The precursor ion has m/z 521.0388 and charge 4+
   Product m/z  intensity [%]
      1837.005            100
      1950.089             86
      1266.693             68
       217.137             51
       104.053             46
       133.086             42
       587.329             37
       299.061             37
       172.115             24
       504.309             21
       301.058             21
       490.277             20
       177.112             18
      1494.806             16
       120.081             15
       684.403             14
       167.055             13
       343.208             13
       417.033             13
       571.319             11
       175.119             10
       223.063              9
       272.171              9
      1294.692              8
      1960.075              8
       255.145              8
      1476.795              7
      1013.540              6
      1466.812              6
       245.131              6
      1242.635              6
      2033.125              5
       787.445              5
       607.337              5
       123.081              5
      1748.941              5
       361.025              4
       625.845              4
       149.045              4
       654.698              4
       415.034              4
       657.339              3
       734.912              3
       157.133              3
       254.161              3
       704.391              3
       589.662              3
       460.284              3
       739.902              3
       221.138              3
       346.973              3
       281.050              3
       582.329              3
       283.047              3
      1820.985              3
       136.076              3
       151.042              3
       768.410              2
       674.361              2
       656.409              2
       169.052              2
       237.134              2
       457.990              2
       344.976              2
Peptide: MLATIREPRPELSPFAPR
Chance of being right: 99%
Calculated monoisotopic mass: 2080.1252 Da
Error: +0.4 ppm
Matched intensity: 62%
From protein: Polyribonucleotide nucleotidyltransferase (pnp, P72659)
Residues: 548-565
Organism: Synechocystis sp.
Precursor neutral mass: 2080.126 Da
Stretches of unproven order: A3-E7, P8-R9, P10-E11
Peak assignments:
mz,ion
104.053,M immonium
120.081,F immonium
175.119,y1
217.137,a2
245.131,b2
254.161,y2-H2O
255.145,y2-NH3
272.171,y2
343.208,y3
490.277,y4
587.329,y5
657.339,y6-NH3
674.361,y6
704.391,b12^2
787.445,y7
1013.540,y9
1266.693,y11
1294.692,b11
1466.812,a13
1476.795,b13-H2O
1494.806,b13
1748.941,y15-NH3
1837.005,y16
1950.089,y17

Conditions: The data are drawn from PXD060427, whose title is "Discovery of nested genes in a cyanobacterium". The specimen is from Synechocystis sp. PCC 6803. The study combined ribosome profiling and deep proteomics to identify nested genes in the cyanobacterium Synechocystis sp. PCC 6803. FLAG-tagged proteins, including nested-gene products and their host-gene products, with sfGFP-FLAG as control, were expressed from a rhamnose-inducible plasmid and subjected to anti-FLAG co-immunoprecipitation in triplicate. Sample details: strain: PCC 6803; material: cells; genotype: wild type with plasmid pVZ322S expressing Slr1079-3xFLAG; treatment: bait: Slr1079-3xFLAG; time: 24 h after rhamnose induction; medium: CD medium (high-density cultivation); extract: anti-FLAG co-immunoprecipitation eluate. The sample was digested using trypsin. Data were collected on Q Exactive HF. The peak lists were processed by MaxQuant, which moves fragments of known charge to their 1+ m/z.